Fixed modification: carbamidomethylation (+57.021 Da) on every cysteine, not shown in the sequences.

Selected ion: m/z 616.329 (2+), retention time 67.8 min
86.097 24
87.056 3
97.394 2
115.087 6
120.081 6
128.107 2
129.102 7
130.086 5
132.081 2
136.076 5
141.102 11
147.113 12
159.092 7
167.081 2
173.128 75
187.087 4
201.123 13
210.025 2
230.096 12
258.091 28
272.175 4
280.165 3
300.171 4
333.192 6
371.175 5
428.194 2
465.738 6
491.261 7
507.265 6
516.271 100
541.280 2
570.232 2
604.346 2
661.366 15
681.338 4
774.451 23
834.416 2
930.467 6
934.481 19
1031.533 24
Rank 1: SIPCLGLGTWK
Estimated probability: 99%
Modifications: only the fixed ones | Molecular formula: C56H90N14O15S | Calculated mass: 1230.6431 Da | Matched intensity: 85% | Protein match: NADP-dependent oxidoreductase domain-containing protein (PLOB_00034679, A0ABN8P1L6) | Protein's organism: Porites lobata | Measured neutral mass: 1230.643 Da | Order taken from the database: S1-I2, G8-T9
Marked peaks:
86.097 24 immonium L/I
87.056 3 n/a
97.394 2 n/a
115.087 6 n/a
120.081 6 n/a
128.107 2 n/a
129.102 7 y1-18
130.086 5 y1-17
132.081 2 n/a
136.076 5 n/a
141.102 11 n/a
147.113 12 y1
159.092 7 immonium W
167.081 2 n/a
173.128 75 a2
187.087 4 n/a
201.123 13 b2
210.025 2 n/a
230.096 12 internal PC-28
258.091 28 internal PC
272.175 4 n/a
280.165 3 b3-18
300.171 4 n/a
333.192 6 y2
371.175 5 internal IPC
428.194 2 internal PCLG
465.738 6 n/a
491.261 7 y4
507.265 6 y9-18(2+)
516.271 100 y9(2+)
541.280 2 internal PCLGL
570.232 2 n/a
604.346 2 y5
661.366 15 y6
681.338 4 n/a
774.451 23 y7
834.416 2 n/a
930.467 6 n/a
934.481 19 y8
1031.533 24 y9

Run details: Organism: Porites lobata. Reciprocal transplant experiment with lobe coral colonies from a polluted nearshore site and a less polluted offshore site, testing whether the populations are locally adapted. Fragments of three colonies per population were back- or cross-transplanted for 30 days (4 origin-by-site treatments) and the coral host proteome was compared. Sample conditions: material: coral fragment; extract: host S9 post-mitochondrial protein fraction, tryptic digest. The digestion used trypsin. The spectra come from Q Exactive, and fragmentation was by HCD.